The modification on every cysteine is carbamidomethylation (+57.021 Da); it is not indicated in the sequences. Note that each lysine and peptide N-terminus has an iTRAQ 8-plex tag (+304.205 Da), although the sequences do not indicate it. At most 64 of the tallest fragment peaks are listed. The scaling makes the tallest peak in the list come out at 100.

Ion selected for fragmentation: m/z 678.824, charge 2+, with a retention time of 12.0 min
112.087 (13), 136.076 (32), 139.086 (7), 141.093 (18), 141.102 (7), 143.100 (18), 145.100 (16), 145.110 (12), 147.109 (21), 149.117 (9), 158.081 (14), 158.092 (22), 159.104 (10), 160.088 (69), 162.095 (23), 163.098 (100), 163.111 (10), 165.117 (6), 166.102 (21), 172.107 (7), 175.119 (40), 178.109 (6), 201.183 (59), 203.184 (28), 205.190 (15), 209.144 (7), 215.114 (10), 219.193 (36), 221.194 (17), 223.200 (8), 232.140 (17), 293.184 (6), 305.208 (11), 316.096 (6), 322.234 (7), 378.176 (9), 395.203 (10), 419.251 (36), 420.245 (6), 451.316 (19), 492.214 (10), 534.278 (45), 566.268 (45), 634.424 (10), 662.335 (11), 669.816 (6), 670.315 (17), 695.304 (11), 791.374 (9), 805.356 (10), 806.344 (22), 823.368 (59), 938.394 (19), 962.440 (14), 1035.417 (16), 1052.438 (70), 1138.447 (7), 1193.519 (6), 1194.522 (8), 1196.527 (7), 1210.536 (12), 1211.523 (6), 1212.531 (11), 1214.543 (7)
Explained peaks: y1 (175.119) | y2 (232.140) | y3 (395.203) | y5 (566.268) | y6 (695.304) | y7 (823.368) | y8 (938.394) | b1 (419.251) | b2 (534.278) | b3 (662.335) | b4 (791.374) | b6 (962.440) | y1-NH3 (158.092) | y2-NH3 (215.114) | y3-NH3 (378.176) | y4-NH3 (492.214) | y7-H2O (805.356) | y7-NH3 (806.344) | p-H2O²⁺ (669.816) | p-NH3²⁺ (670.315) | R-NH3 immonium (112.087) | Y immonium (136.076) | intact tag (305.208)
Call: NDQEGNYGR (firm, 99%)
PTMs: only the fixed ones; Elemental formula: C48[13C]7H85N18[15N]O21; Explained intensity: 39%; Bond coverage: 7 of 8; Species: Microcystis aeruginosa; Neutral mass: 1355.633 Da

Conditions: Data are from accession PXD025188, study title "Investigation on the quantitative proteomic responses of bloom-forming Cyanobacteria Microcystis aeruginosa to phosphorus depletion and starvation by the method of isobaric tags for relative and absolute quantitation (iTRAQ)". Sample origin: Microcystis aeruginosa. Conditions of this sample: strain: FACHB-905; material: cells; medium: BG-11 with varied phosphorus; time: 7 days; mixed conditions: phosphorus 5.4 mg/L (2 replicates), 0.054 mg/L (3 replicates), 0 mg/L (3 replicates); fraction: SCX fraction 7. The proteins were cleaved with trypsin. Instrument: Q Exactive HF, HCD.